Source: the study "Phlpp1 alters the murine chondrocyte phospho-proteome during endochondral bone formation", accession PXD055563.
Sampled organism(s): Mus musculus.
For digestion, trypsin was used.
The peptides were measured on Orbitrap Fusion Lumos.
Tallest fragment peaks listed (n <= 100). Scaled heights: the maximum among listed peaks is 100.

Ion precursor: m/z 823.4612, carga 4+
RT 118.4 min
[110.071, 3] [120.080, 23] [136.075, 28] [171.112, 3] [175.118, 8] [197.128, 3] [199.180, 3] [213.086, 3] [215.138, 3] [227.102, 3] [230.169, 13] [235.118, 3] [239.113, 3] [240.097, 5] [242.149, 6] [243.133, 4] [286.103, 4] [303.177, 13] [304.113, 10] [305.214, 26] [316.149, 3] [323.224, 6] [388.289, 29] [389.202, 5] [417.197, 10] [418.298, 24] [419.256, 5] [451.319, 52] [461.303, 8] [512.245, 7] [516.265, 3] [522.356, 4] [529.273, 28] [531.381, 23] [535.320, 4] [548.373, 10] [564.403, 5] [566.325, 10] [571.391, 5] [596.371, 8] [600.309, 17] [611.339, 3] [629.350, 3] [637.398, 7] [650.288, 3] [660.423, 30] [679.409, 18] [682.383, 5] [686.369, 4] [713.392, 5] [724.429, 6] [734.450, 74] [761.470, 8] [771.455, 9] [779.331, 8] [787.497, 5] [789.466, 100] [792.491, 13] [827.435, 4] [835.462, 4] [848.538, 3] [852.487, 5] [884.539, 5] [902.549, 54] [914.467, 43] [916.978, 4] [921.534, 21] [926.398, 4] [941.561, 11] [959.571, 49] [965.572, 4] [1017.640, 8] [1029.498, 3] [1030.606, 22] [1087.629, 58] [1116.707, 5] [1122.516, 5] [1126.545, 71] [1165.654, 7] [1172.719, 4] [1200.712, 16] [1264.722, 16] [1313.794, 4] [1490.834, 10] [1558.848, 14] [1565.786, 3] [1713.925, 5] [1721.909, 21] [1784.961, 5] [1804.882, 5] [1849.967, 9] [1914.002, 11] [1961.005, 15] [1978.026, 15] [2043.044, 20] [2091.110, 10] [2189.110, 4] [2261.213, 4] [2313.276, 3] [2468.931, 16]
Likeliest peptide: (tmtpro)-LLEELGAGLIQQYK(tmtpro)PDSNIAPEQR - 0.99
Modified residues: a TMTpro tag on the N-terminus and a TMTpro tag on K14
Intensity explained: 60%
Bonds covered: 22 of 23
What each peak is: 175.118 y1, 303.177 y2, 529.273 y4, 600.309 y5, 713.392 y6, 827.435 y7, 914.467 y8, 1029.498 y9, 1126.545 y10, 1558.848 y11, 1721.909 y12, 1849.967 y13, 1978.026 y14, 2091.110 y15, 2261.213 y17, 418.298 b1, 531.381 b2, 660.423 b3, 789.466 b4, 902.549 b5, 959.571 b6, 1030.606 b7, 1087.629 b8, 1200.712 b9, 1313.794 b10, 512.245 y4-17, 916.978 y13-17^2+, 1961.005 y14-17, 771.455 b4-18, 884.539 b5-18, 941.561 b6-18, 761.470 a4, 1172.719 a9, 171.112 int. LG, 213.086 int. PD, 215.138 int. LE-28, 227.102 int. PE, 242.149 int. IQ, 243.133 int. LE, 596.371 int. YK(tmtpro), 724.429 int. QYK(tmtpro), 852.487 int. QQYK(tmtpro), 136.075 imm(Y), 305.214 whole tag